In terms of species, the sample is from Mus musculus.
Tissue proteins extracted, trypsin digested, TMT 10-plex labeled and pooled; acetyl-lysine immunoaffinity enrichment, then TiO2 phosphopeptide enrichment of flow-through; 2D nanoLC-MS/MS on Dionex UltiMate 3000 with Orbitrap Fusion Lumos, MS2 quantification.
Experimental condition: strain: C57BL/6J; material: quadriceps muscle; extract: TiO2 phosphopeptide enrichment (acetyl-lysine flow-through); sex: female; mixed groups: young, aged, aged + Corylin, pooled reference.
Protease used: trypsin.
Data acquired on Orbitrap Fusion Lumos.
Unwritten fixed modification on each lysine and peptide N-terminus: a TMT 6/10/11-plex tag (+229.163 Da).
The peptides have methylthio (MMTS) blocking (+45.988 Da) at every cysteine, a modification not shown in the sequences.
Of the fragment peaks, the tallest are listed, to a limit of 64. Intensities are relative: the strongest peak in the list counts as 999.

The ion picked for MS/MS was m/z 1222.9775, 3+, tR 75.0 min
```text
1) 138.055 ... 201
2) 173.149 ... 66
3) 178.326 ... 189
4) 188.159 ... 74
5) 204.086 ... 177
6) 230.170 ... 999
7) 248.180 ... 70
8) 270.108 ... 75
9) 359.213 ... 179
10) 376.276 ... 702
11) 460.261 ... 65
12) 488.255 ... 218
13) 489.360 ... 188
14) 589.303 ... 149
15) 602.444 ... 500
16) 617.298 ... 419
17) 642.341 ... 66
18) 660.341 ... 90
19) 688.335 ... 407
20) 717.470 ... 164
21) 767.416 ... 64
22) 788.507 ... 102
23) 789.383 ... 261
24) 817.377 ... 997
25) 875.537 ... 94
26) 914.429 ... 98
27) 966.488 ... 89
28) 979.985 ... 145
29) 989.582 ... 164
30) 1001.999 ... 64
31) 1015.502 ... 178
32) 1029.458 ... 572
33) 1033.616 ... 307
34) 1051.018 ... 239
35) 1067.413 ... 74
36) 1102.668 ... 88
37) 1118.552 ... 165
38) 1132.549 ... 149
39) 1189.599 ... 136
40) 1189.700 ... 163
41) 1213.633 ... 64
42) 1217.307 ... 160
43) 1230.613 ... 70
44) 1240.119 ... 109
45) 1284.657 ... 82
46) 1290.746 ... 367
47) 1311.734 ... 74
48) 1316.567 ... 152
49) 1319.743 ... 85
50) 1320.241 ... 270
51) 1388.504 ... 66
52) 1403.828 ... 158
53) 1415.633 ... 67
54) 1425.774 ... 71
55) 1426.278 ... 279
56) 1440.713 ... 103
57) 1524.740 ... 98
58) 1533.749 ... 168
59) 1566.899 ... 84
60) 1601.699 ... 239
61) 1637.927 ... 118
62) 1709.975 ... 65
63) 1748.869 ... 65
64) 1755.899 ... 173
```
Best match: EEQ[+0.9840]AEPDGTEVADKAAYLTSLNSADLLK - 0.99
Theoretical neutral mass: 3665.9132 Da
Bond coverage: 24 of 27
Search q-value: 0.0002
Source protein: Myosin-4 (Myh4, Q5SX39)
Taxon: Mus musculus
Measured neutral mass: 3665.911 Da
Order not shown by the fragments: G8-E10, A12-D13
Annotation:
230.170,intact tag
270.108,internal-PDG
359.213,b1
376.276,y1
460.261,a2
488.255,b2
489.360,y2
589.303,a3
602.444,y3
617.298,b3
660.341,a4
688.335,b4
717.470,y4
788.507,y5
789.383,a5
817.377,b5
875.537,y6
914.429,b6
979.985,b14 2+
989.582,y7
1015.502,b15 2+
1029.458,b7
1033.616,y15 2+
1051.018,b16 2+
1102.668,y8
1132.549,b17 2+
1189.700,y9
1217.307,precursor-NH3 3+
1230.613,b19-H2O 2+
1290.746,y10
1316.567,b10
1319.743,y21 2+
1403.828,y11
1415.633,b11
1425.774,y23 2+
1524.740,b25-NH3 2+
1566.899,y12
1601.699,b13
1637.927,y13